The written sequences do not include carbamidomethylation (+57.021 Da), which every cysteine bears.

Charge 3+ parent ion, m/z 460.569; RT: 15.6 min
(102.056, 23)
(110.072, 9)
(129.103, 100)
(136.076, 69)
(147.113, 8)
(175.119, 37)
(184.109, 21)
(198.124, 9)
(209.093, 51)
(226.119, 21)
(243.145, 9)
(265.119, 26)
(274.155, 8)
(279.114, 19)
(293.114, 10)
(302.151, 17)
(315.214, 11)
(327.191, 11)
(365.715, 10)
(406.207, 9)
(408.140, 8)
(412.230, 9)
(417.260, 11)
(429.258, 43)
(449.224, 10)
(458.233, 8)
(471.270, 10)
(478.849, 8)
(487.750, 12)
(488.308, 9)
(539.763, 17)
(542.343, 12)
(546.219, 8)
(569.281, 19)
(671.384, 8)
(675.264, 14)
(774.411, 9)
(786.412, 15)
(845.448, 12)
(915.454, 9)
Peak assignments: none
Sequence: no confident match

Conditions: Proteolysis: trypsin. Note that the data were acquired on Q Exactive HF with HCD fragmentation.